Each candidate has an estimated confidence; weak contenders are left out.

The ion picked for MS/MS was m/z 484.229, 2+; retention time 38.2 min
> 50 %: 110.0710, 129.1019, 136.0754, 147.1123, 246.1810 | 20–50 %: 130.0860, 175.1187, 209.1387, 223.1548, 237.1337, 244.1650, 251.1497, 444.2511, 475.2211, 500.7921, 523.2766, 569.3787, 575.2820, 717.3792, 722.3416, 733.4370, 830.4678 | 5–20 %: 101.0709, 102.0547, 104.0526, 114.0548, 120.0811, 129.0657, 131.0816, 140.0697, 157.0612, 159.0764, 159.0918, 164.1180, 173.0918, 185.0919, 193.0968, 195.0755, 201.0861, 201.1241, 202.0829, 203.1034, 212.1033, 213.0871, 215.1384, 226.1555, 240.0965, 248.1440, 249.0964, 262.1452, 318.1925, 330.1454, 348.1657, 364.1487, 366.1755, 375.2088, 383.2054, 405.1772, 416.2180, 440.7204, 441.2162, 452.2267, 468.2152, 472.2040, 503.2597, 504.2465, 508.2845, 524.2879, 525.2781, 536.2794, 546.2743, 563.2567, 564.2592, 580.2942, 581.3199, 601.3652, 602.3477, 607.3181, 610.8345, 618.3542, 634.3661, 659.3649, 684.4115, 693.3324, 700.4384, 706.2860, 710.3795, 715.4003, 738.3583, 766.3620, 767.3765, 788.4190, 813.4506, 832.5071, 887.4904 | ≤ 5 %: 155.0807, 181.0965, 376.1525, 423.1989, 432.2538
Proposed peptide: QTYAEMPK
How sure: 0.99
Chemical formula: C42H66N10O14S
Calculated monoisotopic mass: 966.4481 Da
Cleavages seen: 6 of 7
Species: Cricetulus griseus
Order taken from the database: Q1-T2
Peak labels: a1 = 101.0709 | imm E = 102.0547 | imm M = 104.0526 | y1-H2O = 129.1019 | y1-NH3 = 130.0860 | imm Y = 136.0754 | y1 = 147.1123 | b2-H2O = 212.1033 | b2-NH3 = 213.0871 | y2-H2O = 226.1555 | y2 = 244.1650 | int. YAE = 364.1487 | y3 = 375.2088 | b3-NH3 = 376.1525 | parent-H2O++ = 475.2211 | y4 = 504.2465 | y5 = 575.2820 | b6-H2O = 706.2860 | y6 = 738.3583

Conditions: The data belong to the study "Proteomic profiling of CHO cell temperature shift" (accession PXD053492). The sample was taken from Cricetulus griseus. The study asks how lowering culture temperature changes the proteome of a monoclonal antibody-producing CHO-K1 cell line. Shake-flask cultures were grown at 37 °C, and after 48 h some flasks were shifted to 31 °C while the others stayed at 37 °C. Cells were sampled for label-free LC-MS/MS proteomics. Sample conditions: strain: CHO-K1 (monoclonal antibody producing); material: cells; medium: SFM-II; treatment: temperature shift to 31 °C. Proteins were digested with trypsin. Acquisition: HCD on Orbitrap Eclipse.